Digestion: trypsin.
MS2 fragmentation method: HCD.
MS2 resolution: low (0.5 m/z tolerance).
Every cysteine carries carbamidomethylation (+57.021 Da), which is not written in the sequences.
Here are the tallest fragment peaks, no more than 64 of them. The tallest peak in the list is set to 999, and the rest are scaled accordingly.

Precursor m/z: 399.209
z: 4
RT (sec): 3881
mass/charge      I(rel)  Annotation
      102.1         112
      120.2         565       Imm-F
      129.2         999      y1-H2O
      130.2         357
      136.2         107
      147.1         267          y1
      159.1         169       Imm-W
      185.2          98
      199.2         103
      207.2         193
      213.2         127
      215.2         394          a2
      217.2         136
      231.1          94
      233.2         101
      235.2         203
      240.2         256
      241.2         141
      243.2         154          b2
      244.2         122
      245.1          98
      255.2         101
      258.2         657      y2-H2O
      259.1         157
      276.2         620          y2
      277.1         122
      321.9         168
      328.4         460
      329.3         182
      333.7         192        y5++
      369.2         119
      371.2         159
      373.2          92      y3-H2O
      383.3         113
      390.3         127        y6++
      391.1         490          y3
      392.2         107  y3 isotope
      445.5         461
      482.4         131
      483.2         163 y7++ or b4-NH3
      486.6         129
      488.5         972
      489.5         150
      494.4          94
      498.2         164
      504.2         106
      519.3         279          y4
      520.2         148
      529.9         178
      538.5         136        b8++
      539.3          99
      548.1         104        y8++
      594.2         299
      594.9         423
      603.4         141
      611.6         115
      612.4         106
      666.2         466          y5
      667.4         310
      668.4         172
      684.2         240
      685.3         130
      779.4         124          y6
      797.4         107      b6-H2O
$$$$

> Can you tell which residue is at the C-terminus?
Lysine (K)

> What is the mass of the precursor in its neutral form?
1592.807 Da; that is (m/z − 1.00728) times 4.

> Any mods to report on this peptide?
Modifications to report: none.

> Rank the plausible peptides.
LEEKEWLFKDEK
Chance of being right: 99%

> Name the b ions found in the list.
b2 and b8.

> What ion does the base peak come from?
That's y1-H2O at m/z 129.2, in other words the last residue (K), charge 1+ after loss of water.

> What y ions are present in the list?
y1, y2, y3, y4, y5, y6 and y8.